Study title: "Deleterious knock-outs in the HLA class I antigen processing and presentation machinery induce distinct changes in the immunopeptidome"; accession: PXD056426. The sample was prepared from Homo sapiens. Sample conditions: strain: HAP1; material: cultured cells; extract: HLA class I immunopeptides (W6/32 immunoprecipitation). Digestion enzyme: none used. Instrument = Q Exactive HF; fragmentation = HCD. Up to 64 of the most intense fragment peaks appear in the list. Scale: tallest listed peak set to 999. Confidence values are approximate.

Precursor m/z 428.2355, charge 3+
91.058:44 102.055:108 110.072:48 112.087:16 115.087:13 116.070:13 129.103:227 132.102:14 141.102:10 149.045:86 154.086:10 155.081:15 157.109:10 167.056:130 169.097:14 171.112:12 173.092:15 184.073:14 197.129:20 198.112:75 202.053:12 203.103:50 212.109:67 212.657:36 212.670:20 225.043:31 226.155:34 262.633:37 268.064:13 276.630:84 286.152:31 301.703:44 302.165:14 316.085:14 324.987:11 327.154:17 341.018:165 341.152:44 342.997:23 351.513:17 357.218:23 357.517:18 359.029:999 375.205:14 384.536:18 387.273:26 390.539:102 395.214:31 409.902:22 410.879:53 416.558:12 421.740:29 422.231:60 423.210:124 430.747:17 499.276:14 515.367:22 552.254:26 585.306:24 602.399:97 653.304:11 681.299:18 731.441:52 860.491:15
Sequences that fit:
1) REHEESKRVL (very high)
Chemical formula: C53H91N19O18 | Calculated mass: 1281.6789 Da | Error: +4.5 ppm | Matched intensity: 31% | Protein: Vezatin (VEZT, Q9HBM0) | Taxon: Homo sapiens | Observed mass: 1281.685 Da | Order not fixed by the main ion series: R1-E2, R8-V9
Ions assigned: 132.102 y1, 387.273 y3, 515.367 y4, 602.399 y5, 301.703 y5^2, 731.441 y6, 860.491 y7, 430.747 y7^2, 499.276 y8^2, 286.152 b2, 423.210 b3, 212.109 b3^2, 552.254 b4, 276.630 b4^2, 681.299 b5, 341.152 b5^2, 357.218 y6-H2O^2, 421.740 y7-H2O^2, 203.103 b3-H2O^2, 395.214 a3, 653.304 a5, 422.231 prec-H2O^3, 102.055 E immonium, 110.072 H immonium, 112.087 R-NH3 immonium